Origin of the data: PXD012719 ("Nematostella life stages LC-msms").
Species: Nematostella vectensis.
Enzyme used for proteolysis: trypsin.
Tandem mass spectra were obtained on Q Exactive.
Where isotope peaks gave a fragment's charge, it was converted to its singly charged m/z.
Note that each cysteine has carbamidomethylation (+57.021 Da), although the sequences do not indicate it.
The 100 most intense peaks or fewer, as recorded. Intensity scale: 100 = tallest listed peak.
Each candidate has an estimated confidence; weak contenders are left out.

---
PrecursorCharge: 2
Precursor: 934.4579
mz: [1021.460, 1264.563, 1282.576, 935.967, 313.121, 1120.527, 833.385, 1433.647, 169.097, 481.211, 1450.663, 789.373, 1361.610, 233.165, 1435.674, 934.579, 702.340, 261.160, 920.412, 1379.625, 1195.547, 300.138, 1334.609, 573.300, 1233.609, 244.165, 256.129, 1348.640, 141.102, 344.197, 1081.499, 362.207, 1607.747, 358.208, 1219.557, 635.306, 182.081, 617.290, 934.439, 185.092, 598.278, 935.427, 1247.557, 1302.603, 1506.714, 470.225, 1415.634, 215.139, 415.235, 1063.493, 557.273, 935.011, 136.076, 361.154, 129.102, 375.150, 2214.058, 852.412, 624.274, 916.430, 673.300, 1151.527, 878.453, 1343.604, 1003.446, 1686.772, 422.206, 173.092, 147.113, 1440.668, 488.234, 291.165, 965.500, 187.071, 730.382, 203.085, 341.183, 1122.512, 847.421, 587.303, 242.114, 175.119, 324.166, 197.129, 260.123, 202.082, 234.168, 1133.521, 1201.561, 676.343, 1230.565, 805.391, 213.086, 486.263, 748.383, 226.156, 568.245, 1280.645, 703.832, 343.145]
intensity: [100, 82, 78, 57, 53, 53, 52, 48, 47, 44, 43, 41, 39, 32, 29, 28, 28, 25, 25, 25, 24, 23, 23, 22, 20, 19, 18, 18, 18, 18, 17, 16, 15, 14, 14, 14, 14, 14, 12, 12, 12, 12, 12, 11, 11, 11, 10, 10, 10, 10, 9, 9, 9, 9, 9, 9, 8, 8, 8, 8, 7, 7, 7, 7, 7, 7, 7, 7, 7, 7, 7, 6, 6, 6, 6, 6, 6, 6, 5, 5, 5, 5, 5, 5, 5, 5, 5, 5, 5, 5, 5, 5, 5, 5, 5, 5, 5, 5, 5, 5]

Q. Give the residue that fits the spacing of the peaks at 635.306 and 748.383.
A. The step is 113.077; leucine or isoleucine (L/I) has residue mass 113.084 and matches it.

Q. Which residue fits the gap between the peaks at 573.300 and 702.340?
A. The gap amounts to 129.040; the matching residue is glutamate (E) at residue mass 129.043.

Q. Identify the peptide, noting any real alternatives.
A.
#1 FLTASDLVTMSESQNPK, 99%

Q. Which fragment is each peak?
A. 147.113 [y1+], 244.165 [y2+], 358.208 [y3+], 486.263 [y4+], 573.300 [y5+], 702.340 [y6+], 789.373 [y7+], 920.412 [y8+], 1021.460 [y9+], 1120.527 [y10+], 1233.609 [y11+], 1348.640 [y12+], 1435.674 [y13+], 1506.714 [y14+], 1607.747 [y15+], 261.160 [b2+], 362.207 [b3+], 635.306 [b6+], 748.383 [b7+], 129.102 [y1-H2O+], 226.156 [y2-H2O+], 341.183 [y3-NH3+], 1003.446 [y9-H2O+], 852.412 [y16-NH3++], 344.197 [b3-H2O+], 415.235 [b4-H2O+], 617.290 [b6-H2O+], 730.382 [b7-H2O+], 233.165 [a2+], 242.114 [int TAS-H2O], 260.123 [int TAS], 375.150 [int TASD], 234.168 [a2+ iso1]

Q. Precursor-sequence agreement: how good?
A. theoretical_mz=934.4589; error=-1.1 ppm.

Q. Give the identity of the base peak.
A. m/z 1021.460 is identified as y9+, representing the last 9 residues (TMSESQNPK), charge 1+.